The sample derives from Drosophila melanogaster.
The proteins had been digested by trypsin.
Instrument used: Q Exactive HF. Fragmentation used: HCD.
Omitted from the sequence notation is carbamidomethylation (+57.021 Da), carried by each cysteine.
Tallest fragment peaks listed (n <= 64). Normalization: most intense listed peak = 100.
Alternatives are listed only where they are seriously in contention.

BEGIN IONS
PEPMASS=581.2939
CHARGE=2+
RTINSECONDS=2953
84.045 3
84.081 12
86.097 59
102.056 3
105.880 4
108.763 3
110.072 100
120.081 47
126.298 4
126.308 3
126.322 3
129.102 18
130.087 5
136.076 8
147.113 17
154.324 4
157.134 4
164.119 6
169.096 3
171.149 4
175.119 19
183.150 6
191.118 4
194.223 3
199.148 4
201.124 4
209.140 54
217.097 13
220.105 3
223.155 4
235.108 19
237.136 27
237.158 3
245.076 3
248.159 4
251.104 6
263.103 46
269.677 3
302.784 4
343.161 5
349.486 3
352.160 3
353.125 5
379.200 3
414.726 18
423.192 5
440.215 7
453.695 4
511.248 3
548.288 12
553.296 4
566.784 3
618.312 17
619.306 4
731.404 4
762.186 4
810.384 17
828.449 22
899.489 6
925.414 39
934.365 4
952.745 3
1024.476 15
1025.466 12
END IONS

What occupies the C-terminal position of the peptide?
Lysine (K).

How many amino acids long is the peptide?
Its length is 10 residues.

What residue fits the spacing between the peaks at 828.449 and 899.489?
The distance between the peaks is 71.040, which fits the residue mass of alanine (A), 71.037.

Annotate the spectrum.
86.097,Imm-L/I
120.081,Imm-F
263.103,b2
828.449,y7
235.108,a2
414.726,y7^2+
129.102,y1-H2O
618.312,y5
147.113,y1
84.081,Imm-K-NH3
440.215,internal-PIND
899.489,y8
343.161,internal-IND
130.087,y1-NH3
731.404,y6
553.296,internal-PINDI
84.045,Imm-E-H2O
102.056,Imm-E

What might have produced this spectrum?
{"FDAPINDIEK": "firm"}

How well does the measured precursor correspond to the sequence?
Calculated m/z 581.2930 implies an error of +1.6 ppm.

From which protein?
Small ribosomal subunit protein uS8B (RpS15Ab, Q7KR04), residues 79 to 88.

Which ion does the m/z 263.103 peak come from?
Identity of m/z 263.103: b2 - the first 2 residues (FD), charge 1+.

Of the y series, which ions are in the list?
y1, y5, y6, y7 and y8.